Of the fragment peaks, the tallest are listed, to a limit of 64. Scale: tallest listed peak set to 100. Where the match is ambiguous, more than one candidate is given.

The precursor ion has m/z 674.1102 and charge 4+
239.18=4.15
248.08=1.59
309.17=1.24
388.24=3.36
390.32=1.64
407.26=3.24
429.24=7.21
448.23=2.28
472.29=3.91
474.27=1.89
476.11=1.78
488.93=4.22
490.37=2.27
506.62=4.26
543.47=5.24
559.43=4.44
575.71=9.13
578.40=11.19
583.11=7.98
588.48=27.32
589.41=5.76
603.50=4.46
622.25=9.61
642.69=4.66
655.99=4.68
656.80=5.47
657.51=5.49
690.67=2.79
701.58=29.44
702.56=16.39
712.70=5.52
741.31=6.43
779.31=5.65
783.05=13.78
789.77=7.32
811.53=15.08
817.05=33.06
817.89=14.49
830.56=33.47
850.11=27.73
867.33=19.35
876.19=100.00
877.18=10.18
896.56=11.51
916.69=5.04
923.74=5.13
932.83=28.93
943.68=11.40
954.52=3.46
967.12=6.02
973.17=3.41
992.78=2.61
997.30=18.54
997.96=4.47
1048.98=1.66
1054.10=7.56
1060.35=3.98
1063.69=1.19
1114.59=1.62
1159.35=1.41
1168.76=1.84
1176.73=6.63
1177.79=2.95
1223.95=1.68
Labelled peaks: y5 (588.48), y6 +L (701.58), y7 +E (830.56), y8 +L (943.68), b9 (1063.69), b10 +I (1176.73), b13²⁺ +KEM (783.05), b15²⁺ +SV (876.19), b16²⁺ +L (932.83), b17²⁺ +E (997.30), b21³⁺ (817.05), b22³⁺ +V (850.11), b15-H2O²⁺ (867.33), b16³⁺ or y11-H2O²⁺ (622.25), y5 13C (589.41), y6 13C (702.56), b10 13C (1177.79)
Assignment: ANH[Carbamidomethyl]EQIIEAIKEMSVLELNDLVK [0.35]; alternatively ANHEQIIE[Carbamidomethyl]AIKEMSVLELNDLVK [0.20]; alternatively ANHE[Carbamidomethyl]QIIEAIKEMSVLELNDLVK [0.15]; alternatively another sequence or form [0.30]

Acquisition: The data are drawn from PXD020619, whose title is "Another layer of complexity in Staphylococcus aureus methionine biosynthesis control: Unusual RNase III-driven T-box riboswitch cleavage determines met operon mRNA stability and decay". The sample under study is from Staphylococcus aureus subsp. aureus str. Newman. Recorded for this sample: strain: Newman; material: cells; medium: chemically defined medium without methionine; treatment: methionine addition after methionine deprivation; dose: 10 mM methionine. Proteins were subjected to digestion with trypsin. Fragment m/z values are accurate only to about 0.5.